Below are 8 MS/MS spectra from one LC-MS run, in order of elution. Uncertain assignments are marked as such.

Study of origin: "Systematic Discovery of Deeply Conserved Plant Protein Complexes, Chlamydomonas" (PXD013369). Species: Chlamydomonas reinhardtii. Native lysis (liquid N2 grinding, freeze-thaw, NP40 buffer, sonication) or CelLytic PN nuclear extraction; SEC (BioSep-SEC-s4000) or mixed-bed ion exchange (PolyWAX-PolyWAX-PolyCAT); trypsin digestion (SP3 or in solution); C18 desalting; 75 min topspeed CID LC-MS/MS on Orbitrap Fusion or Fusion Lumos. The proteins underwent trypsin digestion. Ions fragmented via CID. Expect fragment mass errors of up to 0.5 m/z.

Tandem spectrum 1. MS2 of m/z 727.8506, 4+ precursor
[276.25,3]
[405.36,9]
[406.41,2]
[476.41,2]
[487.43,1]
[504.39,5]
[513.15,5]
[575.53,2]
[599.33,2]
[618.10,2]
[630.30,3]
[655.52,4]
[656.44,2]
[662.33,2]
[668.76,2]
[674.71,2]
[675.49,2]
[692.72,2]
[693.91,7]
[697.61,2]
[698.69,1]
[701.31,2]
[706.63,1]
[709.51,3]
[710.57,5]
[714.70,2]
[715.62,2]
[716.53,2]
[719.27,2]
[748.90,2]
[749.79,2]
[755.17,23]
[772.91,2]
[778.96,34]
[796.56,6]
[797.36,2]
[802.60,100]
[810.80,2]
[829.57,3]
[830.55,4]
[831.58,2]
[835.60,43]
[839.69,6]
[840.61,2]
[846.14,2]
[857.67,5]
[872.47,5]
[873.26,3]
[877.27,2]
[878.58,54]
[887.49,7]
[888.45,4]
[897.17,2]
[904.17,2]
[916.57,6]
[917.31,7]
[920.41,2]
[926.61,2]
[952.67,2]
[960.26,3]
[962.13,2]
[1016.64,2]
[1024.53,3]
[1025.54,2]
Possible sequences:
1) C[+57.0215]DEVAAALREDGINANALHGGLNQNER picked at isotope +1 (confidence 0.80)
2) C[+57.0215]DEVAAALREDGINANALHGGLNQN[+0.9840]ER (confidence 0.05)
3) C[+57.0215]DEVAAALREDGINANALHGGLN[+0.9840]QNER (confidence 0.05)
Assigned peaks under the best match:
[276.25,3] b2
[405.36,9] b3
[406.41,2] b3 M+1
[476.41,2] ?
[487.43,1] ?
[504.39,5] b4
[513.15,5] ?
[575.53,2] ?
[599.33,2] ?
[618.10,2] ?
[630.30,3] ?
[655.52,4] ?
[656.44,2] ?
[662.33,2] ?
[668.76,2] ?
[674.71,2] ?
[675.49,2] ?
[692.72,2] ?
[693.91,7] ?
[697.61,2] y13(2+)
[698.69,1] ?
[701.31,2] ?
[706.63,1] ?
[709.51,3] ?
[710.57,5] ?
[714.70,2] ?
[715.62,2] ?
[716.53,2] ?
[719.27,2] ?
[748.90,2] ?
[749.79,2] ?
[755.17,23] ?
[772.91,2] ?
[778.96,34] ?
[796.56,6] ?
[797.36,2] ?
[802.60,100] ?
[810.80,2] ?
[829.57,3] ?
[830.55,4] ?
[831.58,2] ?
[835.60,43] ?
[839.69,6] y16(2+)
[840.61,2] ?
[846.14,2] ?
[857.67,5] ?
[872.47,5] ?
[873.26,3] ?
[877.27,2] ?
[878.58,54] y25(3+)
[887.49,7] y8
[888.45,4] y8 M+1
[897.17,2] y17(2+)
[904.17,2] ?
[916.57,6] ?
[917.31,7] ?
[920.41,2] ?
[926.61,2] ?
[952.67,2] ?
[960.26,3] ?
[962.13,2] ?
[1016.64,2] ?
[1024.53,3] y9
[1025.54,2] y9 M+1

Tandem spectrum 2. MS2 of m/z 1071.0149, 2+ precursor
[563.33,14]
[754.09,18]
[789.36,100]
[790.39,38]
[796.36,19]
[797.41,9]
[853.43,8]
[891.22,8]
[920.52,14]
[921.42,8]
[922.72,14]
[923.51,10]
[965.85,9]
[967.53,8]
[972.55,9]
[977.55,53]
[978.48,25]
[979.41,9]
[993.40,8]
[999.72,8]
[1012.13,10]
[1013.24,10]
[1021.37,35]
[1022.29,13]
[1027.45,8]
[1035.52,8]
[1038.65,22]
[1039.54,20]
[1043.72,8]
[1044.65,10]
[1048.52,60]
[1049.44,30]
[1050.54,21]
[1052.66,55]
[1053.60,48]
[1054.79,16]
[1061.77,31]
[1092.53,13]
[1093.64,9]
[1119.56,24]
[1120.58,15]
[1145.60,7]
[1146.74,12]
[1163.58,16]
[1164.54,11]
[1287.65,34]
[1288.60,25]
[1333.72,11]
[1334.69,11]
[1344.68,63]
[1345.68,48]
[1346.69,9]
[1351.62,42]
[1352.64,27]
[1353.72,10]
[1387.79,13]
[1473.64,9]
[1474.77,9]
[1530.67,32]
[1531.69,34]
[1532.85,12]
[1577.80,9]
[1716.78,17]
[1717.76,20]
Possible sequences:
1) VPVQGEGEGPAAAGMPEGMLSR picked at isotope +1 (confidence 0.99)
Monoisotopic mass: 2139.0089 Da; Cleavages seen: 12 of 21; Order taken from the database: V1-P2, V3-Q4, G5-E6, P10-A11, P16-E17, G18-R22
Assigned peaks:
[563.33,14] y5
[754.09,18] ?
[789.36,100] y7
[790.39,38] y7 M+1
[796.36,19] b8
[797.41,9] b8 M+1
[853.43,8] b9
[891.22,8] ?
[920.52,14] y8
[921.42,8] y8 M+1
[922.72,14] ?
[923.51,10] ?
[965.85,9] ?
[967.53,8] ?
[972.55,9] y20(2+)
[977.55,53] y9
[978.48,25] y9 M+1
[979.41,9] ?
[993.40,8] ?
[999.72,8] ?
[1012.13,10] y21-18(2+)
[1013.24,10] ?
[1021.37,35] b11 or y21(2+)
[1022.29,13] ?
[1027.45,8] ?
[1035.52,8] ?
[1038.65,22] ?
[1039.54,20] ?
[1043.72,8] ?
[1044.65,10] ?
[1048.52,60] y10
[1049.44,30] y10 M+1
[1050.54,21] ?
[1052.66,55] ?
[1053.60,48] ?
[1054.79,16] ?
[1061.77,31] precursor-18(2+)
[1092.53,13] b12
[1093.64,9] b12 M+1
[1119.56,24] y11
[1120.58,15] y11 M+1
[1145.60,7] b13-18
[1146.74,12] ?
[1163.58,16] b13
[1164.54,11] b13 M+1
[1287.65,34] y13
[1288.60,25] y13 M+1
[1333.72,11] b15-18
[1334.69,11] b15-18 M+1
[1344.68,63] y14
[1345.68,48] y14 M+1
[1346.69,9] ?
[1351.62,42] b15
[1352.64,27] b15 M+1
[1353.72,10] ?
[1387.79,13] ?
[1473.64,9] y15
[1474.77,9] y15 M+1
[1530.67,32] y16
[1531.69,34] y16 M+1
[1532.85,12] ?
[1577.80,9] b17
[1716.78,17] y18
[1717.76,20] y18 M+1

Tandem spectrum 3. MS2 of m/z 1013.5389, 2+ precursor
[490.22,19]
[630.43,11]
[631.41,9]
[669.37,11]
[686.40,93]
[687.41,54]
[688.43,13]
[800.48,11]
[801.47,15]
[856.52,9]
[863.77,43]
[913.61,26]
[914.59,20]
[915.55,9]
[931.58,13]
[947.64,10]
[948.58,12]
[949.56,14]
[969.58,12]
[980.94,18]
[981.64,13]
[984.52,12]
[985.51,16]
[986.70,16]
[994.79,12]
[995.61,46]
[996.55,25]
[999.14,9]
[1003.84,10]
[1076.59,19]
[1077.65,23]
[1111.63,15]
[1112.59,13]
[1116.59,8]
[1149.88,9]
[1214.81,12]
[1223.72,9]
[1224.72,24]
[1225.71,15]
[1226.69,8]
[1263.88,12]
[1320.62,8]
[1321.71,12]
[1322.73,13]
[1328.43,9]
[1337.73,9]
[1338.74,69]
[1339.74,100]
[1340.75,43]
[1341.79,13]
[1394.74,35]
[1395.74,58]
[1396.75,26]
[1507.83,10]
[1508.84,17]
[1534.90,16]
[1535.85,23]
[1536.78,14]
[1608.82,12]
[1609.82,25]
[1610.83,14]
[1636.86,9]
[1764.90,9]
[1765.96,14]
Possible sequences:
1) MKGVTIGNFYGGIPVTQNK picked at isotope +2 (confidence 0.98)
Monoisotopic mass: 2023.0561 Da; Cleavages seen: 11 of 18; Order taken from the database: M1-K2, G3-V4, G12-I13, P14-V15, T16-K19
Assigned peaks:
[490.22,19] y4
[630.43,11] b6
[631.41,9] ?
[669.37,11] ?
[686.40,93] y6
[687.41,54] ?
[688.43,13] ?
[800.48,11] ?
[801.47,15] b8
[856.52,9] y8
[863.77,43] ?
[913.61,26] y9
[914.59,20] ?
[915.55,9] ?
[931.58,13] b9-17
[947.64,10] ?
[948.58,12] b9
[949.56,14] ?
[969.58,12] ?
[980.94,18] ?
[981.64,13] ?
[984.52,12] ?
[985.51,16] ?
[986.70,16] ?
[994.79,12] ?
[995.61,46] ?
[996.55,25] ?
[999.14,9] ?
[1003.84,10] precursor-18(2+)
[1076.59,19] y10
[1077.65,23] ?
[1111.63,15] b10
[1112.59,13] ?
[1116.59,8] ?
[1149.88,9] ?
[1214.81,12] ?
[1223.72,9] y11
[1224.72,24] ?
[1225.71,15] ?
[1226.69,8] ?
[1263.88,12] ?
[1320.62,8] b13-18 or y12-17
[1321.71,12] b13-17
[1322.73,13] ?
[1328.43,9] ?
[1337.73,9] y12
[1338.74,69] b13
[1339.74,100] ?
[1340.75,43] ?
[1341.79,13] ?
[1394.74,35] y13
[1395.74,58] ?
[1396.75,26] ?
[1507.83,10] y14
[1508.84,17] ?
[1534.90,16] b15
[1535.85,23] ?
[1536.78,14] ?
[1608.82,12] y15
[1609.82,25] ?
[1610.83,14] ?
[1636.86,9] ?
[1764.90,9] y17
[1765.96,14] ?

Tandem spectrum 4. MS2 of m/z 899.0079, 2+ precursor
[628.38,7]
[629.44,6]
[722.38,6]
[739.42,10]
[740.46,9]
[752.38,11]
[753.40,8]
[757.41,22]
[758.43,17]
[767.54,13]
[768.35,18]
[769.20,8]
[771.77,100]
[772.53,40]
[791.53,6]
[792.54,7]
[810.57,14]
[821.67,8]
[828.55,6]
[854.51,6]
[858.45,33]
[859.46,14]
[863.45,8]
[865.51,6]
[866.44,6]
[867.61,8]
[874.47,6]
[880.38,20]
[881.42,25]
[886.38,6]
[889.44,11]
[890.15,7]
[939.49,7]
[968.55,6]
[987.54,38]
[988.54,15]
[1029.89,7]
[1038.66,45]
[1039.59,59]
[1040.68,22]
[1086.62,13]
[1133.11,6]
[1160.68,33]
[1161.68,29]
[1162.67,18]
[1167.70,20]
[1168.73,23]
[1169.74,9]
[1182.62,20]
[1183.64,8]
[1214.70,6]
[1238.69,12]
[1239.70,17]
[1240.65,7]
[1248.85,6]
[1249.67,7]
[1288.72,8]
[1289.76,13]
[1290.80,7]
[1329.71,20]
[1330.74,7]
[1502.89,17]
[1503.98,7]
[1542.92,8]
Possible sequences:
1) LTTQLAEPLAQ[+0.9840]LQAAAR picked at isotope +1 (confidence 0.60)
2) LTTQ[+0.9840]LAEPLAQLQAAAR picked at isotope +1 (confidence 0.05)
3) something unlisted (confidence 0.35)
Assigned peaks under the best match:
[628.38,7] b6
[629.44,6] y6
[722.38,6] ?
[739.42,10] b7-18
[740.46,9] ?
[752.38,11] ?
[753.40,8] ?
[757.41,22] b7
[758.43,17] y7
[767.54,13] ?
[768.35,18] ?
[769.20,8] ?
[771.77,100] ?
[772.53,40] ?
[791.53,6] y15(2+)
[792.54,7] ?
[810.57,14] ?
[821.67,8] ?
[828.55,6] ?
[854.51,6] b8
[858.45,33] ?
[859.46,14] ?
[863.45,8] ?
[865.51,6] ?
[866.44,6] ?
[867.61,8] ?
[874.47,6] ?
[880.38,20] ?
[881.42,25] ?
[886.38,6] ?
[889.44,11] precursor-18(2+)
[890.15,7] ?
[939.49,7] ?
[968.55,6] ?
[987.54,38] ?
[988.54,15] ?
[1029.89,7] ?
[1038.66,45] b10
[1039.59,59] y10
[1040.68,22] y10 M+1
[1086.62,13] ?
[1133.11,6] ?
[1160.68,33] ?
[1161.68,29] ?
[1162.67,18] ?
[1167.70,20] b11
[1168.73,23] y11
[1169.74,9] y11 M+1
[1182.62,20] ?
[1183.64,8] ?
[1214.70,6] ?
[1238.69,12] ?
[1239.70,17] y12
[1240.65,7] y12 M+1
[1248.85,6] ?
[1249.67,7] ?
[1288.72,8] ?
[1289.76,13] ?
[1290.80,7] ?
[1329.71,20] ?
[1330.74,7] ?
[1502.89,17] ?
[1503.98,7] ?
[1542.92,8] ?

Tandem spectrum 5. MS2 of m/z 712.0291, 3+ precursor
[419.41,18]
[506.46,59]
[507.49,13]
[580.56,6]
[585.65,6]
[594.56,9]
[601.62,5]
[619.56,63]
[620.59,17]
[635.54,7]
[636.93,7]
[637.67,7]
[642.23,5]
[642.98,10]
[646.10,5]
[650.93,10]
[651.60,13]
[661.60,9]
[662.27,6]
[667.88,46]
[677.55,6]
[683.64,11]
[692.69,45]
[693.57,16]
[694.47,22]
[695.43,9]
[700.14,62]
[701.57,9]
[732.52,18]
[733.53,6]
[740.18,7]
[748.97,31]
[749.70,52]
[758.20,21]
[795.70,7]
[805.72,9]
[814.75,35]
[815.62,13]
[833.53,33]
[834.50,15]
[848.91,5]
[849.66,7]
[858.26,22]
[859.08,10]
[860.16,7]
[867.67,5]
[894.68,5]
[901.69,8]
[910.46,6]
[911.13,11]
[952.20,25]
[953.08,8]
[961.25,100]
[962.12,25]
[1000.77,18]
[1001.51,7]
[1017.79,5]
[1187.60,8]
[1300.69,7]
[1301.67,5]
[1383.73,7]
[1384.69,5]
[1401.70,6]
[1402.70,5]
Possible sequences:
1) VLTTEEVDHYLTIISERD picked at isotope +1 (confidence 0.99)
Monoisotopic mass: 2132.0637 Da; Cleavages seen: 10 of 17; Order taken from the database: T3-E5, E6-Y10, E16-R17
Assigned peaks:
[419.41,18] y3
[506.46,59] y4
[507.49,13] y4 M+1
[580.56,6] ?
[585.65,6] b10-18(2+)
[594.56,9] b10(2+)
[601.62,5] ?
[619.56,63] y5
[620.59,17] y5 M+1
[635.54,7] ?
[636.93,7] ?
[637.67,7] ?
[642.23,5] ?
[642.98,10] ?
[646.10,5] ?
[650.93,10] b11(2+)
[651.60,13] ?
[661.60,9] ?
[662.27,6] ?
[667.88,46] ?
[677.55,6] ?
[683.64,11] ?
[692.69,45] b12-18(2+)
[693.57,16] ?
[694.47,22] ?
[695.43,9] ?
[700.14,62] ?
[701.57,9] b12(2+)
[732.52,18] y6
[733.53,6] y6 M+1
[740.18,7] ?
[748.97,31] ?
[749.70,52] ?
[758.20,21] b13(2+)
[795.70,7] y13(2+)
[805.72,9] b14-18(2+)
[814.75,35] b14(2+)
[815.62,13] ?
[833.53,33] y7
[834.50,15] y7 M+1
[848.91,5] ?
[849.66,7] ?
[858.26,22] b15(2+)
[859.08,10] ?
[860.16,7] ?
[867.67,5] ?
[894.68,5] ?
[901.69,8] y15-18(2+)
[910.46,6] ?
[911.13,11] ?
[952.20,25] y16-18(2+)
[953.08,8] ?
[961.25,100] y16(2+)
[962.12,25] ?
[1000.77,18] b17(2+)
[1001.51,7] ?
[1017.79,5] y17(2+)
[1187.60,8] b10
[1300.69,7] b11
[1301.67,5] b11 M+1
[1383.73,7] ?
[1384.69,5] ?
[1401.70,6] b12
[1402.70,5] b12 M+1

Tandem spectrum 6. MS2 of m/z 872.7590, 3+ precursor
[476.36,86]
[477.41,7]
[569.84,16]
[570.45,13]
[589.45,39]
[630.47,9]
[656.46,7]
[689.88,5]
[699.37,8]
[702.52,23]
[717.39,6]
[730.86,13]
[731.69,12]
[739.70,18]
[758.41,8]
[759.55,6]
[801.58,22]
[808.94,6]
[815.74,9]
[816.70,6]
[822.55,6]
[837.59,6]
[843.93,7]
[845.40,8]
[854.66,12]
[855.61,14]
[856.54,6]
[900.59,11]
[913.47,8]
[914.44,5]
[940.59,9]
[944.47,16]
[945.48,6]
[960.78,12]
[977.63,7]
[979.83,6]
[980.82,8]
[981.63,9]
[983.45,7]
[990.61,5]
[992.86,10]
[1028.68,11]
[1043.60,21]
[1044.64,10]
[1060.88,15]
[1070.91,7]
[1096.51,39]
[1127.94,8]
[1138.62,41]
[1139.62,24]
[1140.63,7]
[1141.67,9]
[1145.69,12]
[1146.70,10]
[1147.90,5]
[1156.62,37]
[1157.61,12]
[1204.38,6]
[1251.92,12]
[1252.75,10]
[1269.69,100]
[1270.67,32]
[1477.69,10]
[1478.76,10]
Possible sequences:
1) KNLNWPYGEFEVPQDVYDVFR picked at isotope +1 (confidence 0.45)
2) something unlisted (confidence 0.55)
Assigned peaks:
[476.36,86] ?
[477.41,7] ?
[569.84,16] y9(2+)
[570.45,13] ?
[589.45,39] ?
[630.47,9] ?
[656.46,7] b5
[689.88,5] b11(2+)
[699.37,8] y5
[702.52,23] ?
[717.39,6] ?
[730.86,13] ?
[731.69,12] ?
[739.70,18] b12(2+)
[758.41,8] ?
[759.55,6] ?
[801.58,22] ?
[808.94,6] ?
[815.74,9] ?
[816.70,6] ?
[822.55,6] ?
[837.59,6] ?
[843.93,7] ?
[845.40,8] ?
[854.66,12] ?
[855.61,14] ?
[856.54,6] ?
[900.59,11] b15-18(2+)
[913.47,8] y7
[914.44,5] y7 M+1
[940.59,9] ?
[944.47,16] ?
[945.48,6] ?
[960.78,12] ?
[977.63,7] ?
[979.83,6] ?
[980.82,8] y16(2+)
[981.63,9] ?
[983.45,7] ?
[990.61,5] ?
[992.86,10] ?
[1028.68,11] ?
[1043.60,21] ?
[1044.64,10] ?
[1060.88,15] ?
[1070.91,7] ?
[1096.51,39] ?
[1127.94,8] ?
[1138.62,41] y9
[1139.62,24] y9 M+1
[1140.63,7] ?
[1141.67,9] ?
[1145.69,12] ?
[1146.70,10] ?
[1147.90,5] ?
[1156.62,37] ?
[1157.61,12] ?
[1204.38,6] ?
[1251.92,12] ?
[1252.75,10] ?
[1269.69,100] ?
[1270.67,32] ?
[1477.69,10] b12
[1478.76,10] b12 M+1

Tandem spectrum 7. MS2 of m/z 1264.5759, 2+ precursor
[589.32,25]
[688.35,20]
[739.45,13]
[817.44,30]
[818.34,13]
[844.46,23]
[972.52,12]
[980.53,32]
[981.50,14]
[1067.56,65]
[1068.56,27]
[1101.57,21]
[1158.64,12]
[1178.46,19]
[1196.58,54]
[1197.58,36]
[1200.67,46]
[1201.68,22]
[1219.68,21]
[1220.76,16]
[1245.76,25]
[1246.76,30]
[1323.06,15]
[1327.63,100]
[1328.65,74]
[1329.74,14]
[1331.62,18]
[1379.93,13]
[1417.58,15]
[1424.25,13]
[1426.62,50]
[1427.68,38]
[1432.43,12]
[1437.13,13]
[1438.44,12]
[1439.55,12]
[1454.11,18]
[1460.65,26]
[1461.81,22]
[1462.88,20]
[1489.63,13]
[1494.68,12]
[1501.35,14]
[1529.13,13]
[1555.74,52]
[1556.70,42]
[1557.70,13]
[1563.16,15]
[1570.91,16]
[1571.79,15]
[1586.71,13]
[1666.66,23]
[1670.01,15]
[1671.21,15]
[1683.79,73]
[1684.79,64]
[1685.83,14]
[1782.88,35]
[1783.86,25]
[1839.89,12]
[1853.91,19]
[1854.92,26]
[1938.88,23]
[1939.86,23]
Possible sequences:
1) LC[+57.0215]DVGEAVQEVMESYEVELDGR picked at isotope +1 (confidence 0.99)
Monoisotopic mass: 2526.1254 Da; Cleavages seen: 12 of 21; Order taken from the database: L1-E6, E18-R22
Assigned peaks:
[589.32,25] y5
[688.35,20] y6
[739.45,13] ?
[817.44,30] y7
[818.34,13] y7 M+1
[844.46,23] b8
[972.52,12] b9
[980.53,32] y8
[981.50,14] y8 M+1
[1067.56,65] y9
[1068.56,27] y9 M+1
[1101.57,21] b10
[1158.64,12] ?
[1178.46,19] ?
[1196.58,54] y10
[1197.58,36] y10 M+1
[1200.67,46] b11
[1201.68,22] b11 M+1
[1219.68,21] ?
[1220.76,16] ?
[1245.76,25] ?
[1246.76,30] ?
[1323.06,15] ?
[1327.63,100] y11
[1328.65,74] y11 M+1
[1329.74,14] ?
[1331.62,18] b12
[1379.93,13] ?
[1417.58,15] ?
[1424.25,13] ?
[1426.62,50] y12
[1427.68,38] y12 M+1
[1432.43,12] ?
[1437.13,13] ?
[1438.44,12] ?
[1439.55,12] ?
[1454.11,18] ?
[1460.65,26] b13
[1461.81,22] b13 M+1
[1462.88,20] ?
[1489.63,13] ?
[1494.68,12] ?
[1501.35,14] ?
[1529.13,13] ?
[1555.74,52] y13
[1556.70,42] y13 M+1
[1557.70,13] ?
[1563.16,15] ?
[1570.91,16] ?
[1571.79,15] ?
[1586.71,13] ?
[1666.66,23] ?
[1670.01,15] ?
[1671.21,15] ?
[1683.79,73] y14
[1684.79,64] y14 M+1
[1685.83,14] ?
[1782.88,35] y15
[1783.86,25] y15 M+1
[1839.89,12] b16
[1853.91,19] y16
[1854.92,26] y16 M+1
[1938.88,23] b17
[1939.86,23] b17 M+1

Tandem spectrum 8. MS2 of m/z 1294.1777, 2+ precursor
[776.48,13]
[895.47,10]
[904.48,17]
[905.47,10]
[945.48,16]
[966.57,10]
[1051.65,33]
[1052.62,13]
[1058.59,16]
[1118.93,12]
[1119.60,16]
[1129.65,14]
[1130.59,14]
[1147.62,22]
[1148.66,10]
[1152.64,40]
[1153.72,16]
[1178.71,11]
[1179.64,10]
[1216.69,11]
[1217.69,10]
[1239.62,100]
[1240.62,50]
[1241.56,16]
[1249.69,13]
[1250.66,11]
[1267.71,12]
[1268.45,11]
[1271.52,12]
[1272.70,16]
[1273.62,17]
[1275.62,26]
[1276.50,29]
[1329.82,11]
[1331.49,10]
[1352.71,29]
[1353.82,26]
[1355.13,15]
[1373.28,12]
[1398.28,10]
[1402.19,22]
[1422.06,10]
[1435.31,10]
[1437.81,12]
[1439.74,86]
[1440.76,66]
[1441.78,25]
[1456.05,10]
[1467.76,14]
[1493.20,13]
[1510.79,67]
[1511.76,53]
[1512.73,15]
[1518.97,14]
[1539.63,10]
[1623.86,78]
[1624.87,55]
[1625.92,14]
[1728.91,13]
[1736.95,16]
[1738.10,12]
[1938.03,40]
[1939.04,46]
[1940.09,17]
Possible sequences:
1) YSVWIGGSILASLSTFQQMWIAK picked at isotope +1 (confidence 0.99)
Monoisotopic mass: 2585.3352 Da; Cleavages seen: 11 of 22; Order taken from the database: Y1-I5, G6-S8, Q18-K23
Assigned peaks:
[776.48,13] y6
[895.47,10] ?
[904.48,17] y7
[905.47,10] y7 M+1
[945.48,16] b9-18
[966.57,10] ?
[1051.65,33] y8
[1052.62,13] y8 M+1
[1058.59,16] b10-18
[1118.93,12] ?
[1119.60,16] ?
[1129.65,14] b11-18
[1130.59,14] ?
[1147.62,22] b11
[1148.66,10] b11 M+1
[1152.64,40] y9
[1153.72,16] y9 M+1
[1178.71,11] ?
[1179.64,10] ?
[1216.69,11] b12-18
[1217.69,10] b12-18 M+1
[1239.62,100] y10
[1240.62,50] y10 M+1
[1241.56,16] ?
[1249.69,13] ?
[1250.66,11] ?
[1267.71,12] ?
[1268.45,11] ?
[1271.52,12] ?
[1272.70,16] ?
[1273.62,17] ?
[1275.62,26] ?
[1276.50,29] ?
[1329.82,11] b13-18
[1331.49,10] ?
[1352.71,29] y11
[1353.82,26] y11 M+1
[1355.13,15] ?
[1373.28,12] ?
[1398.28,10] ?
[1402.19,22] ?
[1422.06,10] ?
[1435.31,10] ?
[1437.81,12] ?
[1439.74,86] y12
[1440.76,66] y12 M+1
[1441.78,25] ?
[1456.05,10] ?
[1467.76,14] ?
[1493.20,13] ?
[1510.79,67] y13
[1511.76,53] y13 M+1
[1512.73,15] ?
[1518.97,14] ?
[1539.63,10] ?
[1623.86,78] y14
[1624.87,55] y14 M+1
[1625.92,14] ?
[1728.91,13] ?
[1736.95,16] y15
[1738.10,12] y15 M+1
[1938.03,40] y18
[1939.04,46] ?
[1940.09,17] ?